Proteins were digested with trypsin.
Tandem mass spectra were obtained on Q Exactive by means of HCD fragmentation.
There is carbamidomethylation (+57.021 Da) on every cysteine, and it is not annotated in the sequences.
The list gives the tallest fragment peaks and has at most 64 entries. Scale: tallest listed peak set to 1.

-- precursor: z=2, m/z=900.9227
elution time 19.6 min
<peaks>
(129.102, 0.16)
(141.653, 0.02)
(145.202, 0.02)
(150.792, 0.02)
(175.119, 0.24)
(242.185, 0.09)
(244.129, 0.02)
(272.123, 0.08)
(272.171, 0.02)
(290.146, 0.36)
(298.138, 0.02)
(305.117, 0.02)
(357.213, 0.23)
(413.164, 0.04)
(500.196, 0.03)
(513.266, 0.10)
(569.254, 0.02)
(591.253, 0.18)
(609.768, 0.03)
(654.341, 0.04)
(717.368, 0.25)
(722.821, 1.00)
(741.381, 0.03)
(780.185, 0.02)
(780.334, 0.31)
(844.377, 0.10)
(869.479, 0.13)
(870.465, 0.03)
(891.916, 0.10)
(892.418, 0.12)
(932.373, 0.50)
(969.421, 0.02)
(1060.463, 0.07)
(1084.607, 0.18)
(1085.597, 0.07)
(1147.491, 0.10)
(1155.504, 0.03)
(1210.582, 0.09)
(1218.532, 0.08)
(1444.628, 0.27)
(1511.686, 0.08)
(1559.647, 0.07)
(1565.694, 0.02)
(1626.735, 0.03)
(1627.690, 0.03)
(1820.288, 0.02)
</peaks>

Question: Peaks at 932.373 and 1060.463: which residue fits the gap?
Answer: The gap is 128.090, which matches lysine (K), residue mass 128.095.

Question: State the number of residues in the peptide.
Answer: Length: 15 residues.

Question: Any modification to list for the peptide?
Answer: No, none.

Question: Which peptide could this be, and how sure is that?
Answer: IKDPEASKPEDWDDR
Probability correct: 0.99

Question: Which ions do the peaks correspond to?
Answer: 175.119 -> y1 | 242.185 -> b2 | 244.129 -> int KD | 290.146 -> y2 | 298.138 -> int PEA | 357.213 -> b3 | 413.164 -> int DPEA | 513.266 -> int PEASK | 591.253 -> y4 | 609.768 -> y10^2+ | 654.341 -> b6 | 722.821 -> y12^2+ | 741.381 -> b7 | 780.334 -> y13^2+ | 844.377 -> y14^2+ | 869.479 -> b8 | 891.916 -> precursor-H2O^2+ | 892.418 -> precursor-NH3^2+ | 932.373 -> y7 | 1060.463 -> y8 | 1147.491 -> y9 | 1210.582 -> b11 | 1218.532 -> y10 | 1444.628 -> y12 | 1511.686 -> b13 | 1559.647 -> y13 | 1626.735 -> b14